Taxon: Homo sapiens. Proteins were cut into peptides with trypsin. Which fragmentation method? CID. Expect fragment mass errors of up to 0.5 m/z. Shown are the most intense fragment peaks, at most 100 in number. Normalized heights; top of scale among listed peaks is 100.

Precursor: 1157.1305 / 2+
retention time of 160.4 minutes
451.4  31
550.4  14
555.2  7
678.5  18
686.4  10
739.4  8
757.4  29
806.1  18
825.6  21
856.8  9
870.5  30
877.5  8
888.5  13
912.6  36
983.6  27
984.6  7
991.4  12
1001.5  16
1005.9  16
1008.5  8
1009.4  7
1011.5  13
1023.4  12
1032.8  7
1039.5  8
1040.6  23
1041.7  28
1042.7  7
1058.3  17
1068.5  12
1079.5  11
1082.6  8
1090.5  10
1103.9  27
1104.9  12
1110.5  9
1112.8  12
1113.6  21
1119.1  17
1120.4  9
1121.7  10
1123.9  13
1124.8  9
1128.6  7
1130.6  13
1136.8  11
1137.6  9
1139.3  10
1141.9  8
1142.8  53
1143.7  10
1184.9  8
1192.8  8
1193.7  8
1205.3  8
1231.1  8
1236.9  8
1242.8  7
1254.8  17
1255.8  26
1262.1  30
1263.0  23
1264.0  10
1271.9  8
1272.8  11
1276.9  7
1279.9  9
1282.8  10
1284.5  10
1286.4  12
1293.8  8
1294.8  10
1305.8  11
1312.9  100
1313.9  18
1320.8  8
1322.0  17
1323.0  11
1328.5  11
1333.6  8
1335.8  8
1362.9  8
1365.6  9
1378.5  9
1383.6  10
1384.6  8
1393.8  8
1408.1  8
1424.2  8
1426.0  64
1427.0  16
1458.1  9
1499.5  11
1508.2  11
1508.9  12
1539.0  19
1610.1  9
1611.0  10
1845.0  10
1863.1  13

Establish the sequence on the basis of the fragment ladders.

Precursor m/z 1157.1305 at 2+ works out to 2312.246 Da neutral mass.

The y-ion series, read from the C-terminus, with a start of 19.018 (water plus a proton):
y1 451.4: +432.4 = K(+304.21)
y2 550.4: +99.0 = V
y3 678.5: +128.1 = Q
y4 825.6: +147.1 = F
y5 912.6: +87.0 = S
y6 1041.7: +129.1 = E
y7 1142.8: +101.1 = T
y8 1255.8: +113.0 = L/I
y9 1312.9: +57.1 = G
y10 1426.0: +113.1 = L/I
y11 1539.0: +113.0 = L/I
y12 1610.1: +71.1 = A
Last y ion to MH+: 703.2 = an open gap

Reading the b ions from the N-terminus, with a proton (1.007) as the start:
b ion 888.5: +887.5 = an open gap
b ion 1001.5: +113.0 = L/I
b ion 1272.8: +271.3 = a gap that fits D + R (order open)
b ion 1863.1: +590.3 = an open gap
Remainder from the last b ion to MH+ minus water: 432.1 = K(+304.21)

Result: <gap 703.2>ALLGLTESFQVK[TMTpro], incomplete where a mass is shown. Each L may be isoleucine.

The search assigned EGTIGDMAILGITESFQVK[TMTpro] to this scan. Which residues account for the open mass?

703.2 Da is EGTIGDM, whose residues add up to 703.285.
Total: 2312.226 Da calculated, 2312.246 Da from the precursor.

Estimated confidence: 99%
Ions assigned: {"y1": 451.4, "y2": 550.4, "b6-H2O": 555.2, "y3": 678.5, "b7-H2O": 686.4, "b8-H2O": 757.4, "y4": 825.6, "b9-H2O": 870.5, "b9": 888.5, "y5": 912.6, "b10-H2O": 983.6, "b10": 1001.5, "b11-H2O": 1040.6, "y6": 1041.7, "y6 M+1": 1042.7, "y7": 1142.8, "y7 M+1": 1143.7, "b13-H2O": 1254.8, "y8": 1255.8, "b13": 1272.8, "y9-H2O": 1294.8, "y9": 1312.9, "y9 M+1": 1313.9, "y10": 1426.0, "y10 M+1": 1427.0, "y11": 1539.0, "y12": 1610.1, "y12 M+1": 1611.0, "b18-H2O": 1845.0, "b18": 1863.1}